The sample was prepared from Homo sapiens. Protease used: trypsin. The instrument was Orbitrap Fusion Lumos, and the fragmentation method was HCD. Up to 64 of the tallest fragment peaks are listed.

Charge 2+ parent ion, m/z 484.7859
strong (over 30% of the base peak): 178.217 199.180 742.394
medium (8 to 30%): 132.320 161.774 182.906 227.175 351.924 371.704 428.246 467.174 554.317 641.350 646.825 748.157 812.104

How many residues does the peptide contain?
7 residues long.

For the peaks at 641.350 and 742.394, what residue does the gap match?
The interval measures 101.044 and matches threonine (T), residue mass 101.048.

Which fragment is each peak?
554.317 [y3] | 641.350 [y4] | 742.394 [y5] | 371.704 [y5++] | 428.246 [y6++] | 227.175 [b2] | 199.180 [a2]

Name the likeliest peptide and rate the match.
LLTSHK[+114.0429]R, 99%

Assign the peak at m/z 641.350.
It is y4 at m/z 641.350: the last 4 residues (SHKR), charge 1+.

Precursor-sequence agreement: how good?
The calculated value is m/z 484.7854, and the resulting error is +1.0 ppm.

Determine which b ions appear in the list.
b2.

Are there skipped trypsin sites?
None present.